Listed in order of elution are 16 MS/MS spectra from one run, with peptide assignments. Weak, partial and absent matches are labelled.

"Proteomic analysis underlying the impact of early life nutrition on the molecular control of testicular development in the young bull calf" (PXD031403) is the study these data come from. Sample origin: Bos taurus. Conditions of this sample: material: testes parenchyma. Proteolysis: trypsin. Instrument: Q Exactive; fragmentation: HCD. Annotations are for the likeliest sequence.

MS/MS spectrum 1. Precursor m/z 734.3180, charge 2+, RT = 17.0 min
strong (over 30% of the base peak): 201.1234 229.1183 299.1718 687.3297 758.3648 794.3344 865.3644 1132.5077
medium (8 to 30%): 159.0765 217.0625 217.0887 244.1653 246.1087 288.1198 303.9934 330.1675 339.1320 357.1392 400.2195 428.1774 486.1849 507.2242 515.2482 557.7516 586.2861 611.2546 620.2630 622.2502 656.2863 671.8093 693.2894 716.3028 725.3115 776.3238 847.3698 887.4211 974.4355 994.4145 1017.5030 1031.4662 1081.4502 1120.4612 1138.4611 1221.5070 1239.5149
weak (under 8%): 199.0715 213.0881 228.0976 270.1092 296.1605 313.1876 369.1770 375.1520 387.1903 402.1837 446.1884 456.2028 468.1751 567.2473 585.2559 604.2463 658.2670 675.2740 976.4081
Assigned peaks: [(159.08, "int. TG"), (201.12, "a2+"), (228.10, "int. TGS-H2O"), (229.12, "b2+"), (246.11, "int. TGS"), (270.11, "int. ETG-H2O"), (288.12, "int. ETG"), (330.17, "b3+"), (369.18, "b4-H2O+"), (375.15, "int. ETGS"), (387.19, "b4+"), (402.18, "y3-H2O+"), (456.20, "b5-H2O+"), (507.22, "y4+"), (585.26, "b6-H2O+"), (604.25, "y5-H2O+"), (611.25, "y12-H2O++"), (620.26, "y12++"), (622.25, "y5+"), (656.29, "b7-H2O+"), (675.27, "y6-H2O+"), (693.29, "y6+"), (725.31, "prec-H2O++"), (776.32, "y7-H2O+"), (794.33, "y7+"), (847.37, "y8-H2O+"), (865.36, "y8+"), (976.41, "y9-H2O+"), (994.41, "y9+"), (1081.45, "y10+"), (1120.46, "y11-H2O+"), (1138.46, "y11+"), (1221.51, "y12-H2O+"), (1239.51, "y12+")]
Likeliest peptide: VETGSEATADSC[Carbamidomethyl]P[Oxidation]K, 40%; or anything else, 60%
Neutral mass: 1466.621 Da

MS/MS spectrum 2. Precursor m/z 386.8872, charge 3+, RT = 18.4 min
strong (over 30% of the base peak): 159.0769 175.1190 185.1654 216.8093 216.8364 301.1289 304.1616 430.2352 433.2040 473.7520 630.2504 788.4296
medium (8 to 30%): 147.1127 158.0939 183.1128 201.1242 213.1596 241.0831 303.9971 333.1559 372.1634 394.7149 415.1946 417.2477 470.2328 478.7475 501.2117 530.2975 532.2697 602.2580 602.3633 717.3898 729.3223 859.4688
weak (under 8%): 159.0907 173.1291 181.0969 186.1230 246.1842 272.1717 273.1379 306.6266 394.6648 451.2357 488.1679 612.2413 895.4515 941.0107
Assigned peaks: [(147.11, "y1+"), (185.17, "a2+"), (213.16, "b2+"), (246.18, "y2+"), (394.71, "y7++"), (417.25, "y4+"), (430.24, "y8++"), (473.75, "y9++"), (530.30, "y10++"), (602.36, "y5+"), (717.39, "y6+"), (788.43, "y7+"), (859.47, "y8+"), (895.45, "b9-H2O+")]
Likeliest peptide: VLSAADK[Carbamidomethyl]GNVK, 75%; or anything else, 25%
Neutral mass: 1157.640 Da

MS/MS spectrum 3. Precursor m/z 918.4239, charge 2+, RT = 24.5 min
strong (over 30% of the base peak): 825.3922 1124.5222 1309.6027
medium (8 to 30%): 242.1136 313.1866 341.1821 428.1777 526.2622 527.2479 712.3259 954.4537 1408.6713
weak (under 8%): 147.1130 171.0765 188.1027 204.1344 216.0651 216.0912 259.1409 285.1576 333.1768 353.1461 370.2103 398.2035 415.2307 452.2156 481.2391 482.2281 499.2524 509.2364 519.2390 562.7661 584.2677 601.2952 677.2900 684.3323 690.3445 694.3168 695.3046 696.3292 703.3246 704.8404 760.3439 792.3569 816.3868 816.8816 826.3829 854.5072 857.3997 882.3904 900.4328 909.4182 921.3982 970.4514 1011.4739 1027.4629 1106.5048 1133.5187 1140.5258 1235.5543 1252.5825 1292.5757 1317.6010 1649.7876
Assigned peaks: [(147.11, "y1+"), (171.08, "int. P[Oxidation]G"), (204.13, "y2+"), (242.11, "int. QP[Oxidation]"), (285.16, "int. VGQ"), (333.18, "y3+"), (341.18, "int. P[Oxidation]GAV"), (398.20, "int. VGQP[Oxidation]"), (428.18, "b5+"), (499.25, "a6+"), (509.24, "b6-H2O+"), (519.24, "y5+"), (526.26, "int. P[Oxidation]GAVGQ"), (527.25, "b6+"), (562.77, "y12++"), (584.27, "b7+"), (684.33, "a8+"), (694.32, "b8-H2O+"), (695.30, "b8-NH3+"), (696.33, "y15-NH3++"), (703.32, "y7+"), (704.84, "y15++"), (712.33, "b8+"), (760.34, "y8+"), (816.39, "y18-H2O++"), (816.88, "y18-NH3++"), (825.39, "y18++"), (857.40, "y9+"), (882.39, "b10+"), (909.42, "prec-H2O++"), (954.45, "y10+"), (1011.47, "y11+"), (1106.50, "y12-H2O+"), (1124.52, "y12+"), (1133.52, "b13+"), (1235.55, "y13-NH3+"), (1252.58, "y13+"), (1292.58, "y14-NH3+"), (1309.60, "y14+"), (1317.60, "b15+"), (1408.67, "y15+"), (1649.79, "y18+")]
Likeliest peptide: GEP[Oxidation]GAVGQP[Oxidation]GPPGPSGEEGK, 70%; or anything else, 30%
Neutral mass: 1834.833 Da

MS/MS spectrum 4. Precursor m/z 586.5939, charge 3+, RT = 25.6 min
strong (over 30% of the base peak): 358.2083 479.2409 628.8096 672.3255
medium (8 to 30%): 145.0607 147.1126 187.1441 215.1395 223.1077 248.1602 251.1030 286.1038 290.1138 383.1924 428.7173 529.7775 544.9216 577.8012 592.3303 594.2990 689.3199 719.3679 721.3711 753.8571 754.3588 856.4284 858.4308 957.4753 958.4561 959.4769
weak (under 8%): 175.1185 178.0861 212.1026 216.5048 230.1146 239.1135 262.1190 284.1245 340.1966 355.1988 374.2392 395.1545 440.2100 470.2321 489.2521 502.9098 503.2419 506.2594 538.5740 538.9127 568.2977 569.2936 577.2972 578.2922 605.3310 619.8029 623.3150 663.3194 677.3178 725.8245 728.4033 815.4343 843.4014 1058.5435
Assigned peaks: no ion series assigned
Likeliest peptide: unidentified
Neutral mass: 1756.760 Da

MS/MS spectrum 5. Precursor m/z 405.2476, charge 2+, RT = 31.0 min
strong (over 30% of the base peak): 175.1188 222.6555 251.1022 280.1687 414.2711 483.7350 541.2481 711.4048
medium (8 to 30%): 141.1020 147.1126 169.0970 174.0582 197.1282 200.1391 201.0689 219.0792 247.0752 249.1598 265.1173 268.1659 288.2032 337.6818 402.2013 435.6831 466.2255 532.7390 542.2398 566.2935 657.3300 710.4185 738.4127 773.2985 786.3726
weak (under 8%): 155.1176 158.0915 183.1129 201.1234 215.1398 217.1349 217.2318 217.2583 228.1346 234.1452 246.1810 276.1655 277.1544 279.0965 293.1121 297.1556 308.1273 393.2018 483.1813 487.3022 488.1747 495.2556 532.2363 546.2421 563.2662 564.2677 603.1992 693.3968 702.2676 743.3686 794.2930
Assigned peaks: [(141.10, "a2+"), (147.11, "y1+"), (169.10, "b2+"), (246.18, "y2+"), (414.27, "y4+"), (693.40, "y7-NH3+"), (710.42, "y7+")]
Likeliest peptide: VS[Dehydrated]NIPAVK, 30%; or VS[Dehydrated]NLPAVK, 10%; or anything else, 60%
Neutral mass: 808.481 Da

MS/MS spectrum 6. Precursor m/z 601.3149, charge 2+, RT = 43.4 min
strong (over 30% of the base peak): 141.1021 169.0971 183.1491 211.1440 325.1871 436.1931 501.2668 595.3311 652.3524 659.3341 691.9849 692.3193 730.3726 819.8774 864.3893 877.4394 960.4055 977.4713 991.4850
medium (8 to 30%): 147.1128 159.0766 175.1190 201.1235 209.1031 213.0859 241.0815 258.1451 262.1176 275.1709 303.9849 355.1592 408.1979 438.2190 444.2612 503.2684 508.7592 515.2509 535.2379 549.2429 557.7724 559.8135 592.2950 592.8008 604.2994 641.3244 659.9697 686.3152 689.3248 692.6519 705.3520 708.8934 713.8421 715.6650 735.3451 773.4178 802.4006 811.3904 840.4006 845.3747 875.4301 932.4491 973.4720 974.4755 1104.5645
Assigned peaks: [(147.11, "y1+"), (183.15, "a2+"), (211.14, "b2+"), (258.15, "y2-NH3+"), (275.17, "y2+"), (325.19, "b3+"), (355.16, "int. PEQ"), (501.27, "y4+"), (592.80, "prec-NH3++"), (641.32, "y6-H2O+"), (659.33, "y6+"), (730.37, "y7+"), (877.44, "y8+"), (973.47, "y9-H2O+"), (991.49, "y9+"), (1104.56, "y10+")]
Likeliest peptide: PLNFAGTPEQK, 99%
Neutral mass: 1200.615 Da

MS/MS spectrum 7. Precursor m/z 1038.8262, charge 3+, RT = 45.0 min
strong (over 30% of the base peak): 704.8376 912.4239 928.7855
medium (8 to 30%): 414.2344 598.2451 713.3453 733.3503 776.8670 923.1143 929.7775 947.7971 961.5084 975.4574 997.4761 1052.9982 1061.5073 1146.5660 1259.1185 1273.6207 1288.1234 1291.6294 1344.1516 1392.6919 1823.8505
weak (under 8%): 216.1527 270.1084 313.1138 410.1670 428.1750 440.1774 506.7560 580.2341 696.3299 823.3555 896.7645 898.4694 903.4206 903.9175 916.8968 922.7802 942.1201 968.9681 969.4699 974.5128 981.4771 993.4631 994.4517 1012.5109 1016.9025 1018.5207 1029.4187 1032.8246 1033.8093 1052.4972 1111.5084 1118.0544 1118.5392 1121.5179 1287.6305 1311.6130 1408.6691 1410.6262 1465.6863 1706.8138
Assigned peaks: [(313.11, "b4-H2O+"), (410.17, "b5-H2O+"), (414.23, "y4+"), (428.18, "b5+"), (506.76, "y10++"), (580.23, "b7-H2O+"), (598.25, "b7+"), (696.33, "y7-NH3+"), (704.84, "y14++"), (713.35, "y7+"), (733.35, "y15++"), (776.87, "y16++"), (823.36, "b9+"), (898.47, "y9+"), (903.42, "y19-H2O++"), (903.92, "y19-NH3++"), (912.42, "y19++"), (947.80, "y30+++"), (968.97, "y20++"), (969.47, "y20++ iso1"), (975.46, "b11-H2O+"), (981.48, "y31+++"), (993.46, "b11+"), (997.48, "y21++"), (1012.51, "y10+"), (1032.82, "prec-H2O+++"), (1052.50, "y22-H2O++"), (1053.00, "y22-NH3++"), (1061.51, "y22++"), (1118.05, "y23++"), (1121.52, "b12+"), (1146.57, "y24++"), (1259.12, "y26++"), (1273.62, "b14-H2O+"), (1287.63, "y27++"), (1288.12, "y27++ iso1"), (1291.63, "b14+"), (1311.61, "y13+"), (1344.15, "y28++"), (1392.69, "y29++"), (1408.67, "y14+"), (1465.69, "y15+"), (1706.81, "b19+"), (1823.85, "y19+")]
Likeliest peptide: GDTGPP[Oxidation]GPQGLQGLP[Oxidation]GTSGPP[Oxidation]GENGKP[Oxidation]GEP[Oxidation]GPK, 70%; or anything else, 30%
Neutral mass: 3113.457 Da

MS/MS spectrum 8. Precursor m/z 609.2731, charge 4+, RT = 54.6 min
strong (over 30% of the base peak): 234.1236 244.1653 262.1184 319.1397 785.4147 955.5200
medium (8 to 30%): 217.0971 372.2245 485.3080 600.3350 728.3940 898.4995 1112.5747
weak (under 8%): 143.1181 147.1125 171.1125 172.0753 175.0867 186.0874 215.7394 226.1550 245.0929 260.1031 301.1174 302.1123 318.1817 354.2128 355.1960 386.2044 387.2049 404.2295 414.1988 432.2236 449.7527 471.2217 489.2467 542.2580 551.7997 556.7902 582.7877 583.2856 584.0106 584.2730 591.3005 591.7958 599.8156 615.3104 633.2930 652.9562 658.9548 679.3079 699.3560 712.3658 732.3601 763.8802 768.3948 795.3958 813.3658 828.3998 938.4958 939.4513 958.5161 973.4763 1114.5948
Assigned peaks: [(171.11, "a2+"), (318.18, "a3+"), (584.01, "y19++++"), (633.29, "y5+"), (732.36, "y6+"), (813.37, "y13++")]
Likeliest peptide: TPFN[Deamidated]PNHTYESEFHVSQNER, 20%; or TPFNPN[Deamidated]HTYESEFHVSQNER, 20%; or anything else, 60%
Neutral mass: 2433.063 Da

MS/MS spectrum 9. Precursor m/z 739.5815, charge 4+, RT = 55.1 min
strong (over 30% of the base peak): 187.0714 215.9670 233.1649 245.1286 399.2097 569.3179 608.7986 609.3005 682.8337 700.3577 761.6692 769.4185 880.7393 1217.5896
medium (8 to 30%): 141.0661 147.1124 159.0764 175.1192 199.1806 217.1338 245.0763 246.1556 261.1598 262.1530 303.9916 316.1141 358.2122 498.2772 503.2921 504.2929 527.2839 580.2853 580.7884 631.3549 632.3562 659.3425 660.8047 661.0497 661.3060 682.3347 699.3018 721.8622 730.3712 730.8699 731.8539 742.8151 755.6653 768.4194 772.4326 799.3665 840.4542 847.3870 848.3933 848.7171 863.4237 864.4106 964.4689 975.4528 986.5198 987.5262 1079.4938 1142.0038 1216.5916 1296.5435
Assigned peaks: [(159.08, "a2+"), (175.12, "y1+"), (187.07, "b2+"), (245.13, "y2-NH3+"), (262.15, "y2+"), (316.11, "b3+"), (358.21, "int. PFI"), (399.21, "y3+"), (498.28, "y4+"), (569.32, "y5+"), (660.80, "y24++++"), (661.05, "y24++++ iso1"), (661.31, "y24++++ iso2"), (699.30, "y12++"), (700.36, "y6+"), (742.82, "y13++"), (761.67, "y21+++"), (799.37, "y22+++"), (848.39, "y23+++"), (863.42, "y7+"), (880.74, "y24+++"), (964.47, "y8+"), (1079.49, "y9+"), (1142.00, "y21++"), (1296.54, "y11+")]
Likeliest peptide: ADEPFIPSRGDSAQSTGC[Carbamidomethyl]DTYMAVHSR, 99%
Taxon: Bos taurus
Neutral mass: 2954.297 Da
Termini: one end was not made by the enzyme

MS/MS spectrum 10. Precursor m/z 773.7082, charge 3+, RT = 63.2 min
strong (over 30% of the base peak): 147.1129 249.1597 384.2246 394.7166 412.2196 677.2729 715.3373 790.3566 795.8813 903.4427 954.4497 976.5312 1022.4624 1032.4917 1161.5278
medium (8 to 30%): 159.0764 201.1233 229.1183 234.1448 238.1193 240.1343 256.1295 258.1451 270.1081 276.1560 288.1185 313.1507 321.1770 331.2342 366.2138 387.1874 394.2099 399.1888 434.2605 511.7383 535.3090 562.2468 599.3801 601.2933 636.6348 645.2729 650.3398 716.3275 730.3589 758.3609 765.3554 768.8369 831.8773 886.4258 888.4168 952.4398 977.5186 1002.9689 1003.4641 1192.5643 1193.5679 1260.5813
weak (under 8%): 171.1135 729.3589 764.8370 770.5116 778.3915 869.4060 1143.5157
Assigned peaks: [(238.12, "b3-H2O+"), (240.13, "int. TGV-H2O"), (256.13, "b3+"), (258.15, "int. TGV"), (313.15, "b4+"), (384.22, "a5+"), (394.21, "b5-H2O+"), (399.19, "int. P[Oxidation]GLD"), (412.22, "b5+"), (511.74, "y10++"), (715.34, "y7+"), (729.36, "b8+"), (730.36, "y15-H2O++"), (795.88, "y16++"), (869.41, "y17++"), (954.45, "y19++"), (1022.46, "y10+"), (1032.49, "y21++"), (1192.56, "y12+"), (1193.57, "y12+ iso1")]
Likeliest peptide: GPTGVP[Oxidation]GFP[Oxidation]GLDGIP[Oxidation]GHP[Oxidation]GP[Oxidation]P[Oxidation]GSR, 40%; or anything else, 60%
Neutral mass: 2318.103 Da

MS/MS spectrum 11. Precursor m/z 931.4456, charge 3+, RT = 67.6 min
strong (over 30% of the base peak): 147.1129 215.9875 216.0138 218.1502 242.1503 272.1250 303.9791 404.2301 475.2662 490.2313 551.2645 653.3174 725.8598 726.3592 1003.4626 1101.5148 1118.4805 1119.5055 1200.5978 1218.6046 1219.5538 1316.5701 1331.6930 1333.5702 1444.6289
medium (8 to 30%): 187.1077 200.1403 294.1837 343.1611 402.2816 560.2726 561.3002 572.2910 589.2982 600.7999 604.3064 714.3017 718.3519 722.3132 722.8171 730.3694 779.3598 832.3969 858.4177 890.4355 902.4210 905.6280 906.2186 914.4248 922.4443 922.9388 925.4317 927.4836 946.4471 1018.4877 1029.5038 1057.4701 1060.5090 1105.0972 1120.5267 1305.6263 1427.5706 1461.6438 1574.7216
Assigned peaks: [(147.11, "y1+"), (200.14, "y2-H2O+"), (218.15, "y2+"), (242.15, "int. IQ"), (272.13, "b3+"), (343.16, "b4+"), (404.23, "y3+"), (475.27, "y4+"), (490.23, "b5+"), (551.26, "b10-H2O++"), (560.27, "b10++"), (561.30, "a6+"), (589.30, "b6+"), (600.80, "b11-H2O++"), (604.31, "y5+"), (718.35, "y6+"), (722.31, "y13-H2O++"), (722.82, "y13-NH3++"), (730.37, "b13++"), (779.36, "y14-NH3++"), (832.40, "y7+"), (890.44, "b8+"), (925.43, "prec-H2O+++"), (946.45, "y8+"), (1003.46, "y9+"), (1018.49, "b9+"), (1101.51, "b10-H2O+"), (1118.48, "y10+"), (1200.60, "b11-H2O+"), (1218.60, "b11+"), (1219.55, "y11+"), (1316.57, "y12-NH3+"), (1331.69, "b12+"), (1333.57, "y12+"), (1444.63, "y13-NH3+"), (1461.64, "y13+"), (1574.72, "y14+")]
Likeliest peptide: GDVAFVK[Carboxymethyl]DQTVIQNTDGNNNEAWAK, 75%; or anything else, 25%
Neutral mass: 2791.315 Da

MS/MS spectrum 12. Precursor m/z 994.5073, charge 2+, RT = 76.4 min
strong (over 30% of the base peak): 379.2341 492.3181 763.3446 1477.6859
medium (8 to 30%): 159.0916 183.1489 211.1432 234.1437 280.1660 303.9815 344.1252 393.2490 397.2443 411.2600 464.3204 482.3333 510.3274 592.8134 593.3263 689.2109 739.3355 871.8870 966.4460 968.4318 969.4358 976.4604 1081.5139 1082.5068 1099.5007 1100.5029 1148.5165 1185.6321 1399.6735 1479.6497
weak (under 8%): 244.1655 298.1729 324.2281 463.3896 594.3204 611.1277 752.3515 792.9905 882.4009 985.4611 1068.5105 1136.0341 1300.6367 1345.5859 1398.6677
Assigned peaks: [(183.15, "a2+"), (211.14, "b2+"), (234.14, "y2+"), (280.17, "int. PLS-H2O"), (298.17, "int. PLS"), (324.23, "b3+"), (393.25, "b4-H2O+"), (397.24, "int. PLSV"), (411.26, "b4+"), (482.33, "a5+"), (492.32, "b5-H2O+"), (510.33, "b5+"), (739.34, "y14++"), (763.34, "y7+"), (1477.69, "y14+")]
Likeliest peptide: IPLSVPMTTNGLPESTDSK picked at isotope +1, 90%
Taxon: Bos taurus
Neutral mass: 1987.000 Da (M+1 peak)

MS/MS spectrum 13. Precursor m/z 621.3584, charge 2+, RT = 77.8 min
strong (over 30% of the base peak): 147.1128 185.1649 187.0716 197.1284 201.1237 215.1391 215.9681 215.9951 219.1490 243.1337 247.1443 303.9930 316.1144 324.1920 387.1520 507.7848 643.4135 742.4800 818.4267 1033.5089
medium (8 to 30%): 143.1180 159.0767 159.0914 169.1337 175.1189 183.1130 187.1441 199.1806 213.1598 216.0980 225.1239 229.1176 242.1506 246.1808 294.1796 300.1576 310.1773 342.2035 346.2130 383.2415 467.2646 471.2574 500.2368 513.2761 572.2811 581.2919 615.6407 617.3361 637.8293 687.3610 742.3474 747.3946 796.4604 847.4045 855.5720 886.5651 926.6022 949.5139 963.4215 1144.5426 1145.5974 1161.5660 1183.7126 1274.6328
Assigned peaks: [(147.11, "y1+"), (159.08, "a2+"), (187.07, "b2+"), (246.18, "y2+"), (316.11, "b3+"), (387.15, "b4+"), (500.24, "b5+"), (581.29, "b6-H2O+"), (643.41, "y6+"), (742.48, "y7+"), (855.57, "y8+"), (926.60, "y9+")]
Likeliest peptide: DAEALVGQVLVK, 99%
Taxon: Bos taurus
Neutral mass: 1240.702 Da

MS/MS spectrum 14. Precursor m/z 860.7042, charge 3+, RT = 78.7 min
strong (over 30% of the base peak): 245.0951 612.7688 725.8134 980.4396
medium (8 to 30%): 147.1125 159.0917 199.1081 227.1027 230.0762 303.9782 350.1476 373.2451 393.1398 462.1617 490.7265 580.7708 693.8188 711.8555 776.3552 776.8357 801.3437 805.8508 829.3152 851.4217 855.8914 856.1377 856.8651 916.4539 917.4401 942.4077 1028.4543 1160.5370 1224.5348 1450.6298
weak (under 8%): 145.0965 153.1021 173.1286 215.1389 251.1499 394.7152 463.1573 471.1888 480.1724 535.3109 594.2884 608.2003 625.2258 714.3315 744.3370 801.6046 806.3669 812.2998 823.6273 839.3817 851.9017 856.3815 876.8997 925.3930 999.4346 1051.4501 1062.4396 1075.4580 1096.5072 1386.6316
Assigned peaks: [(147.11, "y1+"), (159.09, "Imm-W"), (199.11, "int. TP"), (227.10, "int. PE"), (230.08, "b2+"), (245.10, "int. PM[Oxidation]"), (350.15, "int. YW"), (373.25, "y3+"), (393.14, "b3+"), (462.16, "b4-H2O+"), (471.19, "int. PEPM[Oxidation]"), (480.17, "b4+"), (490.73, "y8++"), (580.77, "y10-CH4SO++"), (612.77, "y10++"), (625.23, "b5-H2O+"), (693.82, "y12-CH4SO++"), (725.81, "y12++"), (812.30, "b6-NH3+"), (829.32, "b6+"), (942.41, "b7+"), (980.44, "y8+"), (1160.54, "y10-CH4SO+"), (1224.53, "y10+"), (1386.63, "y12-CH4SO+"), (1450.63, "y12+")]
Likeliest peptide: NDYSYWLSTPEPM[Oxidation]PM[Oxidation]SM[Oxidation]EP[Oxidation]LK, 40%; or NDYSYWLSTPEP[Oxidation]MPM[Oxidation]SM[Oxidation]EP[Oxidation]LK, 10%; or NDYSYWLSTPEPM[Oxidation]P[Oxidation]MSM[Oxidation]EP[Oxidation]LK, 10%; or NDYSYWLSTPEPM[Oxidation]P[Oxidation]M[Oxidation]SMEP[Oxidation]LK, 5%; or anything else, 35%
Neutral mass: 2579.091 Da

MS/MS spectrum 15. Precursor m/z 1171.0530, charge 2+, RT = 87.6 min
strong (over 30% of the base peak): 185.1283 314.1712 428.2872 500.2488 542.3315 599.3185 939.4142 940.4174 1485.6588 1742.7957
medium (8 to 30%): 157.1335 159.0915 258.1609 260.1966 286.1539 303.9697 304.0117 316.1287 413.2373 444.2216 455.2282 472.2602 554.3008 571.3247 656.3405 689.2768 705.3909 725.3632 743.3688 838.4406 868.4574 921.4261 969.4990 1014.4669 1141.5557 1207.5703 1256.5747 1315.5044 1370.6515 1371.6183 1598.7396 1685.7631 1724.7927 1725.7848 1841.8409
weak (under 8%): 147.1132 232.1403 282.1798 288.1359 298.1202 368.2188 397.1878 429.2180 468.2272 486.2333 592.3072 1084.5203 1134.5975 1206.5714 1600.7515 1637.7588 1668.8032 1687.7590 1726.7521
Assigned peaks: [(147.11, "y1+"), (157.13, "a2+"), (159.09, "Imm-W"), (185.13, "b2+"), (258.16, "int. WV-CO"), (260.20, "y2+"), (282.18, "int. PAL"), (286.15, "int. WV"), (288.14, "int. EW-CO"), (298.12, "int. EW-H2O"), (314.17, "b3+"), (316.13, "int. EW"), (428.29, "y4+"), (500.25, "b4+"), (542.33, "y5+"), (571.32, "a5+"), (599.32, "b5+"), (656.34, "b6+"), (705.39, "y6+"), (725.36, "b7-H2O+"), (743.37, "b7+"), (838.44, "b8-H2O+"), (868.46, "y7+"), (921.43, "y17++"), (969.50, "y8+"), (1014.47, "y18++"), (1084.52, "y9+"), (1141.56, "y10+"), (1256.57, "y11+"), (1485.66, "y13+"), (1598.74, "y14+"), (1685.76, "y15+"), (1724.79, "y16-H2O+"), (1725.78, "y16-NH3+"), (1742.80, "y16+"), (1841.84, "y17+")]
Likeliest peptide: ALEWVGSIDNDGDTYYNPALK, 75%; or anything else, 25%
Neutral mass: 2340.091 Da

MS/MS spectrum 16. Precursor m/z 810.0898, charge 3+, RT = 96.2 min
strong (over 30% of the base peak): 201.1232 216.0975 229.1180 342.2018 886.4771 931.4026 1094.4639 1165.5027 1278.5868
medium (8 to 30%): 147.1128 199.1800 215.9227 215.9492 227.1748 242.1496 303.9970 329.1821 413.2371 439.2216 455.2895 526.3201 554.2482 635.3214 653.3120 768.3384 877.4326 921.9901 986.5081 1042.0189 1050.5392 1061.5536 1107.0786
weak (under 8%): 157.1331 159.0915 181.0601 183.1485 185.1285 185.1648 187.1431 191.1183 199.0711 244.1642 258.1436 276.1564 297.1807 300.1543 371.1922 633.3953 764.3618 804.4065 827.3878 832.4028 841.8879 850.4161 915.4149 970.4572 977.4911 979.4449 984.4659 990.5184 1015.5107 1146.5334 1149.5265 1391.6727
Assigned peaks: [(147.11, "y1+"), (159.09, "Imm-W"), (199.07, "b2-NH3+"), (216.10, "b2+"), (329.18, "b3+"), (371.19, "int. LQE"), (439.22, "y7++"), (635.32, "y5+"), (764.36, "y6+"), (804.41, "prec-NH3+++"), (850.42, "b8-NH3+"), (877.43, "y7+"), (886.48, "y14++"), (921.99, "y15++"), (977.49, "y16-H2O++"), (986.51, "y16++"), (990.52, "y8+"), (1042.02, "y17-NH3++"), (1050.54, "y17++"), (1061.55, "y9+"), (1107.08, "y18++")]
Likeliest peptide: SQLQEAPLEWK[Carbamidomethyl]ALLEMQQTK, 70%; or anything else, 30%
Neutral mass: 2427.248 Da